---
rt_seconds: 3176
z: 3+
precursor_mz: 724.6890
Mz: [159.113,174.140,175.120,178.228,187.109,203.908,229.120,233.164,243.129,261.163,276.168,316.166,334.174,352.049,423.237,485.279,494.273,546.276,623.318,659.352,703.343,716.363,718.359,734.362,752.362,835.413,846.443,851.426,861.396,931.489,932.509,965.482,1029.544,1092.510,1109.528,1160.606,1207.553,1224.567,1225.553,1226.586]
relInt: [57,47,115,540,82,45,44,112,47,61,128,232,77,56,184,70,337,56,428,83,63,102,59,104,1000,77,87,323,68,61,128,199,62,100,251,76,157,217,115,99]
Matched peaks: 175.12 (y_1), 276.17 (y_2), 423.24 (y_3), 494.27 (y_4), 623.32 (y_5), 752.36 (y_6), 851.43 (y_7), 965.48 (y_8), 1109.53 (y_10), 1224.57 (y_11), 187.11 (b_2), 334.17 (b_3), 835.41 (b_8), 1092.51 (y_10-NH3), 316.17 (b_3-H2O), 159.11 (a_2), 229.12 (internal LD), 233.16 (internal FI-CO), 261.16 (internal FI)
Possible identities: {"VSFIETSALDGSNVEEAFTR": 0.99}
Elemental formula: C94H146N24O35 | Theoretical neutral mass: 2171.0382 Da | Explained intensity: 65% | Cleavages seen: 13 of 19 | Protein: Uncharacterized protein (I4F81_011293, A0ACC3CFD5) | Protein positions: 148-167 | Precursor neutral mass: 2171.045 Da

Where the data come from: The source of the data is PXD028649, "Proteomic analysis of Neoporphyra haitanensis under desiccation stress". Sample organism: Pyropia haitanensis. The study asks how the intertidal red alga Neoporphyra haitanensis responds at the protein level to desiccation and rehydration cycling. Thalli were air-dried to set relative water contents and then rehydrated. These runs compare fully hydrated thalli with thalli dried to 5% relative water content, using label-free proteomics. Recorded for this sample: material: thalli; treatment: hydrated (control). The digest was prepared with trypsin. Instrument and fragmentation method: Orbitrap Fusion Lumos, HCD.